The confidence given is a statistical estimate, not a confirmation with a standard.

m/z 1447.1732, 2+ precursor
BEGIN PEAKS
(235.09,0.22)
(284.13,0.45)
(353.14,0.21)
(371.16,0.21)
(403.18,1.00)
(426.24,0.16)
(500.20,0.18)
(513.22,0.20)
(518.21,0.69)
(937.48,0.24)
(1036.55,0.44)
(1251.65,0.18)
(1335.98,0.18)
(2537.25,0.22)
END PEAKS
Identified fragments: {"y2 +SE": 235.09, "y4 +PA": 403.18, "y5 +D": 518.21, "b8": 937.48, "b9 +V": 1036.55, "y5-18": 500.20, "DPA internal": 284.13, "DPAS internal": 371.16, "PLQS internal": 426.24}
Match: DPLQSPLWVTLGSSS[Phospho]PTESLTVDPASE (prob. 0.35) / DPLQSPLWVTLGSSSPTES[Phospho]LTVDPASE (prob. 0.10) / DPLQSPLWVTLGSS[Phospho]SPTESLTVDPASE (prob. 0.05) / something else (prob. 0.50)

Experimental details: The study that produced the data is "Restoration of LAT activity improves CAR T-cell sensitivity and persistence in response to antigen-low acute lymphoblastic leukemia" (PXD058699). This one is from Homo sapiens. The proteins underwent trypsin digestion. MS instrument: Q Exactive HF-X. Peaks come from MaxQuant's processed lists, in which most multiply charged fragments are given as 1+.